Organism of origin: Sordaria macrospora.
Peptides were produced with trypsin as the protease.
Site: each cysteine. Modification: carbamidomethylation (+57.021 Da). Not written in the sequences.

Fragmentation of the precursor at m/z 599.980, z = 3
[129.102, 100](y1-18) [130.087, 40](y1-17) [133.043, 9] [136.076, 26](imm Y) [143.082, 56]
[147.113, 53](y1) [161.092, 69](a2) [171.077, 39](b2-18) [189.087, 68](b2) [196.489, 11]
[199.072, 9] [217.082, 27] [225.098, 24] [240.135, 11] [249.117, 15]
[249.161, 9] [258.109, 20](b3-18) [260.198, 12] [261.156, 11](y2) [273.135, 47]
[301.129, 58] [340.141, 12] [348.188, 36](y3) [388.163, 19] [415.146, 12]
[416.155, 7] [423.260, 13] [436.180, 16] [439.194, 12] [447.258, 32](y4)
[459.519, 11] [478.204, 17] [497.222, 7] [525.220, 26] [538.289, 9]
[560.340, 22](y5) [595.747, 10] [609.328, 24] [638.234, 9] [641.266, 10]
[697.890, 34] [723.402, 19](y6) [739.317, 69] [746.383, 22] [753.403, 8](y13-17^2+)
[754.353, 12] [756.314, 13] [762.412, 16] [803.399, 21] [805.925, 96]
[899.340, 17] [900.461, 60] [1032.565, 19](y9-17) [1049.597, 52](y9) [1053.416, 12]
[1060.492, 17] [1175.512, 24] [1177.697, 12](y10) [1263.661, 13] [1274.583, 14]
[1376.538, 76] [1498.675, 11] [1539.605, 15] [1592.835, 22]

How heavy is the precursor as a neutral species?
Taking the proton mass 1.00728 off the m/z and then multiplying by 3 gives 1796.918 Da.

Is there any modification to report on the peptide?
Negative.

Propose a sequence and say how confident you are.
STSESEKPTKYLVSNK
Reliability: confident, 99%

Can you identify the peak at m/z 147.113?
It is y1 at m/z 147.113: the last residue (K), charge 1+.

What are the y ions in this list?
y1, y2, y3, y4, y5, y6, y9 and y10.

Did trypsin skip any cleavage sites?
The enzyme failed to cut after K10, giving a count of 1.

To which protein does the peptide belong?
Probable Xaa-Pro aminopeptidase P (SMACR_08089, A0A8S8ZKU6), residues 343 to 358.